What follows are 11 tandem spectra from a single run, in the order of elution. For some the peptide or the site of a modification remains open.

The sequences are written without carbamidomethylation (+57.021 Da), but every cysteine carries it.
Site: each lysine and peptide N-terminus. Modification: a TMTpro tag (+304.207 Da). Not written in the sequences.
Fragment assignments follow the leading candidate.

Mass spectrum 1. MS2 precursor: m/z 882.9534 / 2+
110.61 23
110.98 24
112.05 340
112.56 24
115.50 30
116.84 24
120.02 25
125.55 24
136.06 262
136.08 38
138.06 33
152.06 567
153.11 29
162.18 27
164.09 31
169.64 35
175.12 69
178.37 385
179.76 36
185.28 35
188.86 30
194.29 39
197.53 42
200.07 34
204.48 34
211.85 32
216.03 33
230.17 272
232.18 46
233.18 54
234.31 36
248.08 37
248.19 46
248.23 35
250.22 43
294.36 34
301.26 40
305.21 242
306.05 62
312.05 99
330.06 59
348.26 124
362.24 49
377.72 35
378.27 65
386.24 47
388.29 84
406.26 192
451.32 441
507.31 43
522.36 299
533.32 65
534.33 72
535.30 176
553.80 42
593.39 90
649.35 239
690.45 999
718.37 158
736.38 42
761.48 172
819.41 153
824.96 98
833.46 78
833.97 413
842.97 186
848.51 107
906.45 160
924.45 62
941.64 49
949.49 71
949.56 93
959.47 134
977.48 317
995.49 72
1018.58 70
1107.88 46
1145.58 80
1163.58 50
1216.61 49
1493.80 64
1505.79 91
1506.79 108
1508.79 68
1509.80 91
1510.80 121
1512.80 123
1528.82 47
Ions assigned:
451.32 → y1+ +K
522.36 → y2+ +A
593.39 → y3+ +A
690.45 → y4+ +P
761.48 → y5+ +A
848.51 → y6+ +S
949.56 → y7+ +T
406.26 → b1+ +T
535.30 → b2+ +E
649.35 → b3+ +N
1018.58 → y8-H3PO4+
718.37 → b4-H3PO4+
819.41 → b5-H3PO4+
906.45 → b6-H3PO4+
977.48 → b7-H3PO4+
1145.58 → b9-H3PO4+
1216.61 → b10-H3PO4+
378.27 → a1+
507.31 → a2+
833.97 → precursor-H3PO4++
305.21 → cleaved tag
Peptide call: TENS[Phospho]TSAPAAK
Confidence in the match: moderate
Alternatives: TENST[Phospho]SAPAAK (very low)
Positional isomers that this scan does not fully resolve.

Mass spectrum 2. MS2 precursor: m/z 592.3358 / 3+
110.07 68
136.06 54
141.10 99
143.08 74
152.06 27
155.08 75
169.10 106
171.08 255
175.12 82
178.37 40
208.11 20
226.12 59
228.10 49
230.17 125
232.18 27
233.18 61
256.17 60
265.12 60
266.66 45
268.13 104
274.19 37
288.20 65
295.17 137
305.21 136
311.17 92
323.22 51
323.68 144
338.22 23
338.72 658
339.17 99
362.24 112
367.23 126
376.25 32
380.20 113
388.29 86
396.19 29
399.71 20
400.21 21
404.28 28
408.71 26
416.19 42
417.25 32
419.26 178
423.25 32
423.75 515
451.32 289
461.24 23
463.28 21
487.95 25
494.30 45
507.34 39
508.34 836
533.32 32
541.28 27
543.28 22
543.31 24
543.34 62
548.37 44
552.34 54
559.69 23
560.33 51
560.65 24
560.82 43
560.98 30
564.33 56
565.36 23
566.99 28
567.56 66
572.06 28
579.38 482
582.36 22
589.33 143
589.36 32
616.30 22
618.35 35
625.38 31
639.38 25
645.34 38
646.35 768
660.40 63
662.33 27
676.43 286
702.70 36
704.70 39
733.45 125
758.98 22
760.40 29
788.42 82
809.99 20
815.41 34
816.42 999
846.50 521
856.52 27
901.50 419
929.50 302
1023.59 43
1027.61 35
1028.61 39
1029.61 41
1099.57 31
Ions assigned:
451.32 → y1+ +K
508.34 → y2+ +G
579.38 → y3+ +A
676.43 → y4+ +P
338.72 → y4++
733.45 → y5+ +G
367.23 → y5++
846.50 → y6+ +P[Oxidation]
423.75 → y6++
362.24 → b1+ +G
419.26 → b2+ +G
589.33 → b4+ +P[Oxidation]G
646.35 → b5+ +G
816.42 → b7+ +P[Oxidation]G
929.50 → b8+ +L
1099.57 → b10+ +P[Oxidation]G
618.35 → a5+
788.42 → a7+
901.50 → a8+
141.10 → int PA-CO
143.08 → int GP[Oxidation]-CO
155.08 → int GP
169.10 → int PA
171.08 → int GP[Oxidation]
226.12 → int GPA
228.10 → int GP[Oxidation]G
268.13 → int P[Oxidation]GP
339.17 → int P[Oxidation]GPA
396.19 → int P[Oxidation]GPAG
305.21 → cleaved tag
Peptide call: GGP[Oxidation]GGP[Oxidation]GLP[Oxidation]GPAGK
Confidence in the match: moderate

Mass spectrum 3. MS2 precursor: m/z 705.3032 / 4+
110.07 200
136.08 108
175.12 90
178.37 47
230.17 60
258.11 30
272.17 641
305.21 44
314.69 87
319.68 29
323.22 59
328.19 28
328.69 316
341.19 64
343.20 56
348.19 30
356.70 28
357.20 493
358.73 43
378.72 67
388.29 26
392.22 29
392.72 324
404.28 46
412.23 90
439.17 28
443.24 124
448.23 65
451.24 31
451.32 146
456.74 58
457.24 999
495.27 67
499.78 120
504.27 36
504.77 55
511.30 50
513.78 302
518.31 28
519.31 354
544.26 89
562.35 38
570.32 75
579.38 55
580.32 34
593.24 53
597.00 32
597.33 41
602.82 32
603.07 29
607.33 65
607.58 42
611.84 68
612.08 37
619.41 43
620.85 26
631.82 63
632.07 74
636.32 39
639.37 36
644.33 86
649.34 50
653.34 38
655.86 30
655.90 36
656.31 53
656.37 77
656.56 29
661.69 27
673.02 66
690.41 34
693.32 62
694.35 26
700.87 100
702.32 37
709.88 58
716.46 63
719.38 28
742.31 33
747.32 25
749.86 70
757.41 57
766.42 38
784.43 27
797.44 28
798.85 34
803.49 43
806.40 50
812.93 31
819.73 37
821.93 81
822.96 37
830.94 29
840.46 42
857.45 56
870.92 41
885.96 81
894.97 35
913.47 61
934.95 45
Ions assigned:
175.12 → y1+ +R
272.17 → y2+ +P
439.17 → y3+ +S[Phospho]
404.28 → b1+ +V
519.31 → b2+ +D
656.37 → b3+ +H
328.69 → b3++
357.20 → b4++ +G
784.43 → b5+ +A
392.72 → b5++
913.47 → b6+ +E
457.24 → b6++
513.78 → b7++ +I
570.32 → b8++ +I
620.85 → b9++ +T
341.19 → y3-H3PO4+
412.23 → y4-H3PO4+
511.30 → y5-H3PO4+
593.24 → y10-H3PO4++
319.68 → b3-H2O++
348.19 → b4-H2O++
766.42 → b5-H2O+
448.23 → b6-H2O++
504.77 → b7-H2O++
611.84 → b9-H2O++
719.38 → b11-H3PO4++
258.11 → int GAE
110.07 → Imm-H
305.21 → cleaved tag
Peptide call: VDHGAEIITQS[Phospho]PSRS[Phospho]S[Phospho]VAS[Phospho]PR
Confidence in the match: low
Alternatives: VDHGAEIITQS[Phospho]PS[Phospho]RSS[Phospho]VAS[Phospho]PR (very low); VDHGAEIITQS[Phospho]PS[Phospho]RS[Phospho]SVAS[Phospho]PR (very low)
Positional isomers that this scan does not fully resolve.

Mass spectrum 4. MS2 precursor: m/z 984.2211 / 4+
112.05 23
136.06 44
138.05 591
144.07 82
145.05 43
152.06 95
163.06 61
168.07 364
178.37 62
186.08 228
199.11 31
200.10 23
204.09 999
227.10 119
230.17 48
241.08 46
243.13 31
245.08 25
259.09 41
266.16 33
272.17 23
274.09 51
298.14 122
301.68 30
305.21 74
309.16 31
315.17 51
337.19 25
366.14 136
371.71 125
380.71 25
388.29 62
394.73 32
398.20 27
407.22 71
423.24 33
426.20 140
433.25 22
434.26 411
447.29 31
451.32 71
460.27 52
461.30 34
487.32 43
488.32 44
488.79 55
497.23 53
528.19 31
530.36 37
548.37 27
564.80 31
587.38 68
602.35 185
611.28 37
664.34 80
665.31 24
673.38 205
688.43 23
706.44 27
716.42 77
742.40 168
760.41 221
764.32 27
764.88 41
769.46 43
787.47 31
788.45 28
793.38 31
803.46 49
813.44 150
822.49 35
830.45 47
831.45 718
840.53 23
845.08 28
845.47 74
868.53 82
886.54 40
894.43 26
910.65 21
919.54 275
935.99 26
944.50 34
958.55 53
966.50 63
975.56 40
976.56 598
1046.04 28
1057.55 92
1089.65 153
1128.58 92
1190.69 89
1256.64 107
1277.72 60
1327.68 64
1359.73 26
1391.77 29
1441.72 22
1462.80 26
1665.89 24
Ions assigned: nothing assigned
Peptide call: none found

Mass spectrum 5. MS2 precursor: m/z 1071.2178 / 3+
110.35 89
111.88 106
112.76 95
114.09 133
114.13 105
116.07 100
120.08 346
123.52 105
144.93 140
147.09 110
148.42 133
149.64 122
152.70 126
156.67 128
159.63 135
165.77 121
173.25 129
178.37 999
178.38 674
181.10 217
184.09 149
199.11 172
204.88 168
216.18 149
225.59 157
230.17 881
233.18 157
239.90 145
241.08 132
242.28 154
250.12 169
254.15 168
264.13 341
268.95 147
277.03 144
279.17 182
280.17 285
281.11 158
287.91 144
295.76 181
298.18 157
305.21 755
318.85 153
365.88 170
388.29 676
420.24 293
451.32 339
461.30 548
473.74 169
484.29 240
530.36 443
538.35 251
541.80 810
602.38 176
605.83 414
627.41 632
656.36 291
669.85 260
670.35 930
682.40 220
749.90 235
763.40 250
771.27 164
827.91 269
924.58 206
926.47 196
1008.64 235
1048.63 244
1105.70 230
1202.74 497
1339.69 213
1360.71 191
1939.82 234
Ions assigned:
279.17 → y2+ +FI
1008.64 → y6+
1105.70 → y7+ +P
1202.74 → y8+ +P
420.24 → b1+ +D
484.29 → b3++ +KD
541.80 → b4++ +D
605.83 → b5++ +Q
1339.69 → b6+ +E
670.35 → b6++
763.40 → b7++ +W
827.91 → b8++ +E
280.17 → int PTV-H2O
298.18 → int PTV
627.41 → int PPK
924.58 → int PPKPTV
120.08 → Imm-F
305.21 → cleaved tag
Peptide call: DKDDQEWESTS[Phospho]PPKPTVFI
Confidence in the match: moderate
Alternatives: DKDDQEWES[Phospho]TSPPKPTVFI (very low); DKDDQEWEST[Phospho]SPPKPTVFI (very low)
Positional isomers that this scan does not fully resolve.

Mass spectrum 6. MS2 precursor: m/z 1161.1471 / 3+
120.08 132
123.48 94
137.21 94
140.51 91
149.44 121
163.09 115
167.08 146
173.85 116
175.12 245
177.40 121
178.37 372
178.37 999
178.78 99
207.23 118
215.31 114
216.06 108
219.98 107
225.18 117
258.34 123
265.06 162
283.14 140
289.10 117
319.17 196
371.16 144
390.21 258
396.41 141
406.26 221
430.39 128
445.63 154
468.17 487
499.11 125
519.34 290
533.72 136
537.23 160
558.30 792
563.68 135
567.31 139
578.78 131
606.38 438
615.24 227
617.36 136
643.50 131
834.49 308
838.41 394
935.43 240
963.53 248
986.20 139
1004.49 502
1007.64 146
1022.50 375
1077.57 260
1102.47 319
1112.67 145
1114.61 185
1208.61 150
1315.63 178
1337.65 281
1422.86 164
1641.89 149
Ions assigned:
175.12 → y1+ +R
319.17 → y3+ +GS
390.21 → y4+ +A
558.30 → y6+ +PA
406.26 → b1+ +T
519.34 → b2+ +I
606.38 → b3+ +S
834.49 → b5+ +ID
963.53 → b6+ +E
1077.57 → b7+ +N
1208.61 → b8+ +M
1337.65 → b9+ +E
838.41 → y9-H3PO4+
1102.47 → y11-H3PO4+
371.16 → int PTGD
120.08 → Imm-F
Peptide call: TISIDENMEPS[Phospho]PTGDFYPS[Phospho]PNS[Phospho]PAAGSR
Confidence in the match: very low
Alternatives: TISIDENMEPS[Phospho]PTGDFY[Phospho]PSPNS[Phospho]PAAGSR (very low); TISIDENMEPS[Phospho]PT[Phospho]GDFYPSPNS[Phospho]PAAGSR (very low)
Positional isomers that this scan does not fully resolve.

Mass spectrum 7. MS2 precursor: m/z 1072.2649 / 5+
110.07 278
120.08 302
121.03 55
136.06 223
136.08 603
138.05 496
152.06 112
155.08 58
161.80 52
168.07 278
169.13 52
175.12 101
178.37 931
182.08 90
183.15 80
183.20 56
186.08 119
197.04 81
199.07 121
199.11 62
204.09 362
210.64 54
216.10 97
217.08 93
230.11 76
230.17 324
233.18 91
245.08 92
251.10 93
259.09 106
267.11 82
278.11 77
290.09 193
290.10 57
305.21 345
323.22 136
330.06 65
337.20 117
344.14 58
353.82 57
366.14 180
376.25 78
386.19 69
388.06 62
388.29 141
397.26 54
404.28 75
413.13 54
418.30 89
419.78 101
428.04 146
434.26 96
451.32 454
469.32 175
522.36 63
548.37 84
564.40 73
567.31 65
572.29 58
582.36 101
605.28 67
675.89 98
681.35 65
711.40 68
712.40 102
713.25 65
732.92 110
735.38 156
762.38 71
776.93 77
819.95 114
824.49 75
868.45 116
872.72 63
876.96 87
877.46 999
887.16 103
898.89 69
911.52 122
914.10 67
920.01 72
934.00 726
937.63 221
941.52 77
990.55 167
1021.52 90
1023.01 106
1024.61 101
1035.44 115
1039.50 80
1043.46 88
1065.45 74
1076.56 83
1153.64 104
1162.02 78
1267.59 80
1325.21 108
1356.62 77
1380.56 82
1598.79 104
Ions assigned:
451.32 → y1+ +K
582.36 → y2+ +M
711.40 → y3+ +E
824.49 → y4+ +L
911.52 → y5+ +S
1024.61 → y6+ +L
1153.64 → y7+ +E
434.26 → b1+ +E
386.19 → b3++ +RT[Phospho]
337.20 → b3-H3PO4++
110.07 → Imm-H
136.08 → Imm-Y
305.21 → cleaved tag
Peptide call: ERT[Phospho]PES[Phospho]EEENVEWETNRDDSDN[Deamidated]GDINYDYVHELSLEMK at M+1
Confidence in the match: low
Alternatives: ERT[Phospho]PES[Phospho]EEEN[Deamidated]VEWETNRDDSDNGDINYDYVHELSLEMK at M+1 (very low); ERT[Phospho]PES[Phospho]EEENVEWETN[Deamidated]RDDSDNGDINYDYVHELSLEMK at M+1 (very low); ERT[Phospho]PES[Phospho]EEENVEWETNRDDSDNGDIN[Deamidated]YDYVHELSLEMK at M+1 (very low)

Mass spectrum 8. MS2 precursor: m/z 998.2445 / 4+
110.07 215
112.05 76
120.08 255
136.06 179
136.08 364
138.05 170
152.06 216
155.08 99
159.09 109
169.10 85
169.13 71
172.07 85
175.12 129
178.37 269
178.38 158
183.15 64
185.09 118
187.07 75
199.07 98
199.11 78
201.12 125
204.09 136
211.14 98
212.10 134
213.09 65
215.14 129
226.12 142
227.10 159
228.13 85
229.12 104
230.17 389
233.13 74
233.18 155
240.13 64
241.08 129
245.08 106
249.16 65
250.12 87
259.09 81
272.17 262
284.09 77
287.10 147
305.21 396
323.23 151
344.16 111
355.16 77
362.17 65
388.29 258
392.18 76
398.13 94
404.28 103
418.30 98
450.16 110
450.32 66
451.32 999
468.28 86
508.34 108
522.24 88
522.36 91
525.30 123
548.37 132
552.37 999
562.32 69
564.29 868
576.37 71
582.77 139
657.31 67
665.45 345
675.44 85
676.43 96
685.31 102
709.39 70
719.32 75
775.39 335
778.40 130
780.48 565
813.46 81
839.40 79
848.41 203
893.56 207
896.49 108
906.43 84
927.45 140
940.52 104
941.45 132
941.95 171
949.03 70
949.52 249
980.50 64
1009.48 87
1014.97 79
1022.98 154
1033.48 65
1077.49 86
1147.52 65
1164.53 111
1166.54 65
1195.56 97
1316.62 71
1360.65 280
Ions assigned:
451.32 → y1+ +K
552.37 → y2+ +T
665.45 → y3+ +I
780.48 → y4+ +D
893.56 → y5+ +L
564.29 → b3+ +SGD
775.39 → b5+ +PN
906.43 → b6+ +M
1077.49 → b8+ +GN
1164.53 → b9+ +S
1360.65 → b11+ +PV
848.41 → b14++ +PTH
941.45 → b15++ +W
1022.98 → b16++ +Y
839.40 → b14-H2O++
287.10 → int N[Deamidated]GN
344.16 → int PYT-H2O
362.17 → int PYT
392.18 → int YLD
450.16 → int N[Deamidated]GNY
522.24 → int PTHW
685.31 → int PTHWY
719.32 → int PYTLEN[Deamidated]
110.07 → Imm-H
136.08 → Imm-Y
159.09 → Imm-W
305.21 → cleaved tag
941.95 → b15++ 13C
Peptide call: SGDPNMGNSPVPTHWYPYTLEN[Deamidated]GNYLDITK
Confidence in the match: low
Alternatives: SGDPNMGNSPVPTHWYPYTLENGNYLDITK at M+1 (very low); SGDPNMGNSPVPTHWYPYTLENGN[Deamidated]YLDITK (very low)
Either deamidation, or the instrument picked a heavier isotope.

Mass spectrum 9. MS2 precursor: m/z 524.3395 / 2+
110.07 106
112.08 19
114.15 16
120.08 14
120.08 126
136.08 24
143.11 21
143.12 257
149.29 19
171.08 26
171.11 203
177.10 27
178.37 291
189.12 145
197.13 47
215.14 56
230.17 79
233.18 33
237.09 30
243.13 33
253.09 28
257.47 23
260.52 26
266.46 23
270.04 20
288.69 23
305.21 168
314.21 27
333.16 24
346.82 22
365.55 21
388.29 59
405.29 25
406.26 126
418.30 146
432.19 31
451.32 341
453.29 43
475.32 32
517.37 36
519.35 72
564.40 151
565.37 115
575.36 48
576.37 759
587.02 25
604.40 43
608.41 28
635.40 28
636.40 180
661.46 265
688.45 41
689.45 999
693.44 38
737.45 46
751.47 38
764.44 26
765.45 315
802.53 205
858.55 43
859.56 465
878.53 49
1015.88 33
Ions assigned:
189.12 → y2+ +LG
406.26 → b1+ +T
519.35 → b2+ +L
576.37 → b3+ +G
689.45 → b4+ +I
802.53 → b5+ +L
859.56 → b6+ +G
171.11 → y2-H2O+
661.46 → a4+
305.21 → cleaved tag
Peptide call: TLGILGLG
Confidence in the match: high
Alternatives: TLGIIGLG (very low)
Mass alone cannot separate the I and L versions.

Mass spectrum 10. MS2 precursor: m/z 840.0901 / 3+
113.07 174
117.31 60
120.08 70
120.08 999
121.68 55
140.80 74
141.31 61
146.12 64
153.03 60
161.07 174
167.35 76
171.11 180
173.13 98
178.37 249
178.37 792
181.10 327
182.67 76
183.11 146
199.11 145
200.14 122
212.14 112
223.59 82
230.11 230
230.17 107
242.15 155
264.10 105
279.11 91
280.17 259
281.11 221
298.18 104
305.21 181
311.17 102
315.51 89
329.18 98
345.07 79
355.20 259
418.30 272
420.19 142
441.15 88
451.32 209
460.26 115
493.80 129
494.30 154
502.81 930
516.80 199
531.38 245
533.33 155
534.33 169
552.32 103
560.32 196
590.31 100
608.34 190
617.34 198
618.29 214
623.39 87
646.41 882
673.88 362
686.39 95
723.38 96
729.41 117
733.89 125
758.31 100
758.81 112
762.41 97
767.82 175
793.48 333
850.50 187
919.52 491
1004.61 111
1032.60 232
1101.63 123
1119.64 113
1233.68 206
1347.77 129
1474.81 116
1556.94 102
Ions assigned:
264.10 → y2+ +MN
420.19 → y4+ +VG
618.29 → y6+ +PT
418.30 → b1+ +L
531.38 → b2+ +L
646.41 → b3+ +D
793.48 → b4+ +F
850.50 → b5+ +G
919.52 → b6-H3PO4+
1032.60 → b7-H3PO4+
1119.64 → b8-H3PO4+
1233.68 → b9-H3PO4+
1474.81 → b11-H3PO4+
280.17 → int PTV-H2O
298.18 → int PTV
311.17 → int QVT-H2O
329.18 → int QVT
355.20 → int PTVG
120.08 → Imm-F
305.21 → cleaved tag
Peptide call: LLDFGS[Phospho]LSNLQVTQPTVGMN
Confidence in the match: very high

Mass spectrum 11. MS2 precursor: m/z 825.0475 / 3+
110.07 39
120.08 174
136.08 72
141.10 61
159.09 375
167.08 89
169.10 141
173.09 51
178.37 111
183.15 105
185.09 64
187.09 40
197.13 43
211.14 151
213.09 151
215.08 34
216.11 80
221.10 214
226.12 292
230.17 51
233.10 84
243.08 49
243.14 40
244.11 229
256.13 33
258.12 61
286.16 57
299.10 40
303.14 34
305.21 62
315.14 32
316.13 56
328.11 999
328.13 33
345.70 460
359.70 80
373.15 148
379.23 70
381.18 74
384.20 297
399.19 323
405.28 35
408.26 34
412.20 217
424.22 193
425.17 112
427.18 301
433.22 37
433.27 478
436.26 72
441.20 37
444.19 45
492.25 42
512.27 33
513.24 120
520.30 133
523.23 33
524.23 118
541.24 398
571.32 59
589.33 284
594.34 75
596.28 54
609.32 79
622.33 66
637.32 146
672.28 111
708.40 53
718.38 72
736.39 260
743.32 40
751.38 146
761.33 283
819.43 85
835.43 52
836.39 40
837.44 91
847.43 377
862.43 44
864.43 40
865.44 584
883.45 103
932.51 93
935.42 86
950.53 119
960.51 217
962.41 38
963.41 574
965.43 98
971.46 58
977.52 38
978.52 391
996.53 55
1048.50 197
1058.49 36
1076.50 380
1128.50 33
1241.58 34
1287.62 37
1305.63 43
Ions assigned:
221.10 → y2+ +MA
761.33 → y7+
971.46 → y9+ +PL
596.28 → y16+++
433.27 → b1+ +Q
520.30 → b2+ +S
963.41 → b5+ +S[Phospho]FE
1076.50 → b6+ +I
743.32 → y7-H2O+
589.33 → b3-H3PO4+
736.39 → b4-H3PO4+
865.44 → b5-H3PO4+
978.52 → b6-H3PO4+
1058.49 → b6-H2O+
1305.63 → b9-H3PO4+
405.28 → a1+
935.42 → a5+
1048.50 → a6+
226.12 → int PAG
315.14 → int AGW
328.11 → int PDD
373.15 → int GWE
379.23 → int PLPA
412.20 → int PAGW
427.18 → int PDDV
436.26 → int PLPAG
441.20 → int IPDD
444.19 → int AGWE
524.23 → int PDDVP
541.24 → int PAGWE
622.33 → int PLPAGW
637.32 → int PDDVPL
672.28 → int PAGWEM
120.08 → Imm-F
159.09 → Imm-W
305.21 → cleaved tag
Peptide call: QSS[Phospho]FEIPDDVPLPAGWEMA
Confidence in the match: very high

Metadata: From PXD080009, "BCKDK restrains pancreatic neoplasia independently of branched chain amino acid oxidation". Derived from Mus musculus. Mouse pancreas tissue from a KRAS G12D PanIN model was analysed to study the role of BCKDK and BCKDH complex loss in pancreatic neoplasia. Phosphopeptides were enriched and quantified with TMT 16-plex labelling. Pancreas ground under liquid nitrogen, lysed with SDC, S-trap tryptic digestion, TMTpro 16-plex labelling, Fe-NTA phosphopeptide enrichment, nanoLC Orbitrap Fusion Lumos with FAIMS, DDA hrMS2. Experimental condition: material: pancreas tissue; extract: phosphopeptide enrichment (Fe-NTA). The protein sample was treated with trypsin for digestion. Data were collected with HCD fragmentation on Orbitrap Fusion Lumos.